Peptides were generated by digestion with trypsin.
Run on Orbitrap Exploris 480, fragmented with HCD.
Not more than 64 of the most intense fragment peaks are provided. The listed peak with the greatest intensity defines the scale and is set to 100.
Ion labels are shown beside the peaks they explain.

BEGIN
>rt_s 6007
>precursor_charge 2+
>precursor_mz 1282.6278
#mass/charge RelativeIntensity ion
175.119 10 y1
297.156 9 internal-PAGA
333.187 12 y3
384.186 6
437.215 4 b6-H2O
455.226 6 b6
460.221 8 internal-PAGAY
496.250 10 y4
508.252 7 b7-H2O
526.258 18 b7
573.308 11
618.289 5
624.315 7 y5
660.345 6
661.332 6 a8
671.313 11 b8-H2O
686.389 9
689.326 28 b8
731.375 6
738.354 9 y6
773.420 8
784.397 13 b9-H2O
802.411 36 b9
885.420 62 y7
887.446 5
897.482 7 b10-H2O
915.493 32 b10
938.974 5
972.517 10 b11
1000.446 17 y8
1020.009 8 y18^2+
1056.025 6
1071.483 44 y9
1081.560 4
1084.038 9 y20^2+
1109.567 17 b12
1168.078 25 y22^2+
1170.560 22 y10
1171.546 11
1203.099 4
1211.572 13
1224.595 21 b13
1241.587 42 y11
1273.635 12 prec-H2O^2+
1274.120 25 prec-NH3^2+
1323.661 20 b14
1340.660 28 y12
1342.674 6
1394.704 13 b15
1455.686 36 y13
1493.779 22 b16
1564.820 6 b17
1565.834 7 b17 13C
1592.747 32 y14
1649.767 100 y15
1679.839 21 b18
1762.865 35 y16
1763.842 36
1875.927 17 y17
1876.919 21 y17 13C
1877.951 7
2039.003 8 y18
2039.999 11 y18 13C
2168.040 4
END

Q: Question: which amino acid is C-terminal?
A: Residue: arginine (R).

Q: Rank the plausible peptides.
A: {"AASPAGAYLIGHDVAVADFNQYGTR": "firm, 99%"}

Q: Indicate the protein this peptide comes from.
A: Aconitate hydratase (acnA, Q1MAL8, Rhizobium johnstonii), residues 688 to 712; number of other genes with the same peptide: 3.